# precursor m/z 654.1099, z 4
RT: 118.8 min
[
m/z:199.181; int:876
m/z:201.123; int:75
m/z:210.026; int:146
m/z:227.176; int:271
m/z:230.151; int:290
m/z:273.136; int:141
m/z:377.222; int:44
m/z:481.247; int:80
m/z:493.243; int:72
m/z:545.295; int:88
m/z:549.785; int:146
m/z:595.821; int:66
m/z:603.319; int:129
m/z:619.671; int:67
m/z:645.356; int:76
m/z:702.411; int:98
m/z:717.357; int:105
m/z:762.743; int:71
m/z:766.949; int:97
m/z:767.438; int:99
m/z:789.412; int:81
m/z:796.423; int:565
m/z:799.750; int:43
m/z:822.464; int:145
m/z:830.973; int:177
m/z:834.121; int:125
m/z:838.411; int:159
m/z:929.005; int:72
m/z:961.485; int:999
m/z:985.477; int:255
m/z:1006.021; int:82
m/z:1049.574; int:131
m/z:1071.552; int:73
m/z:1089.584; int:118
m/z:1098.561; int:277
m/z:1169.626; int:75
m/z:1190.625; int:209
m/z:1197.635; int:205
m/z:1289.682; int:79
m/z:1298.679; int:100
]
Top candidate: LLTGERPEPAFLVTKPFNPEMVK (0.99)
Modified residues: none; Monoisotopic mass: 2612.4036 Da; Precursor mass error: +2.6 ppm; Intensity explained: 63%; Order taken from the database: G4-P7, E8-L12, P16-F17, P19-E20, M21-K23
Assignments:
- a2, 199.181
- VT internal, 201.123
- b2, 227.176
- TK internal, 230.151
- y3, 377.222
- y8²⁺, 481.247
- y9²⁺, 545.295
- y10²⁺, 595.821
- y5, 603.319
- y11²⁺, 645.356
- y6, 717.357
- y20³⁺, 762.743
- b7, 767.438
- y21³⁺, 796.423
- y22³⁺, 834.121
- y8, 961.485
- y9-H2O, 1071.552
- y9, 1089.584
- y10, 1190.625
- y11, 1289.682

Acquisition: Proteins were cut into peptides with trypsin. These spectra were measured on Q Exactive.